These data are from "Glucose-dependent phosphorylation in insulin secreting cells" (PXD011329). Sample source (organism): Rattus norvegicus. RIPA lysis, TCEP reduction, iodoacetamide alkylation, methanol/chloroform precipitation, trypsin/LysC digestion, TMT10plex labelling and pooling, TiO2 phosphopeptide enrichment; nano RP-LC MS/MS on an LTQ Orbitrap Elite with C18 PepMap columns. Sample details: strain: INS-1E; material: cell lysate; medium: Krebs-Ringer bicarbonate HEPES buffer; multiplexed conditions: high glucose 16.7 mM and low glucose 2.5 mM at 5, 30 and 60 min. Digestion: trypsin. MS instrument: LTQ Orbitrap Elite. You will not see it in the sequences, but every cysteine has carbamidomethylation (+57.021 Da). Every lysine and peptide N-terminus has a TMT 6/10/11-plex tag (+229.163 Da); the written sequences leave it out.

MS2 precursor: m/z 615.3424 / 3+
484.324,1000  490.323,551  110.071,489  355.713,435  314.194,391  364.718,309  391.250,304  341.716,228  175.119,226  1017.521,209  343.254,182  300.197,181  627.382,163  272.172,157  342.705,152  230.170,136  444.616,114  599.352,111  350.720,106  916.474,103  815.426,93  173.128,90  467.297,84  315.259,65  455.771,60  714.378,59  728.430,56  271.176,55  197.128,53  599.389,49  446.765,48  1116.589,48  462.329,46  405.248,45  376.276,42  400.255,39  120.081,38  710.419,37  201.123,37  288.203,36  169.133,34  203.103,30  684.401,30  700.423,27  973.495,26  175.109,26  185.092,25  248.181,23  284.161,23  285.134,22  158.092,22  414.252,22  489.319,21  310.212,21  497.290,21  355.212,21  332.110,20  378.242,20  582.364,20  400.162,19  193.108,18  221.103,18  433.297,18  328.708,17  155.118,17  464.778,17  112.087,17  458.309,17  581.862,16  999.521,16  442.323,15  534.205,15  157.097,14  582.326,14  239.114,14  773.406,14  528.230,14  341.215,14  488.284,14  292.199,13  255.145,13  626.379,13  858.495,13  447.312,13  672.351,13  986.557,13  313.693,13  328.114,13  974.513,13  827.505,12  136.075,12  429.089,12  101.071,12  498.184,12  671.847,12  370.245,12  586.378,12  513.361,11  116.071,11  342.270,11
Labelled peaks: {"y4": 484.324, "b2": 490.323, "immonium H": 110.071, "b4-H2O^2": 355.713, "b3^2": 314.194, "b4^2": 364.718, "y1": 175.119, "y9": 1017.521, "b1": 343.254, "b3": 627.382, "tag ion": 230.170, "y5": 599.352, "y8": 916.474, "y7": 815.426, "int TV-CO": 173.128, "y4-NH3": 467.297, "a1": 315.259, "b6-H2O^2": 455.771, "y6": 714.378, "b4": 728.430, "y2-NH3": 271.176, "int PV": 197.128, "a3": 599.389, "y10": 1116.589, "a2": 462.329, "b5-H2O^2": 405.248, "immonium F": 120.081, "b4-H2O": 710.419, "int TV": 201.123, "y2": 288.203, "int PV-CO": 169.133, "int TT": 203.103, "int TT-CO": 175.109, "int TT-H2O": 185.092, "int FH": 285.134, "y1-NH3": 158.092, "b5^2": 414.252, "int PVI": 310.212, "int TDD": 332.110, "int HT-H2O": 221.103, "b6^2": 464.778, "immonium R-NH3": 112.087, "y5-NH3": 582.326, "int HT": 239.114, "b10-H2O^2+i": 672.351, "int DDP": 328.114, "b5": 827.505, "b10-H2O^2": 671.847, "y3-NH3": 370.245}
Leading candidate: IFHTVTTTDDPVIR (99%)
Formula: C80[13C]4H135N20[15N]O25; Precursor mass error: +0.6 ppm; Bond coverage: 12 of 13; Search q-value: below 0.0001; Residues the ladder does not order: P11-V12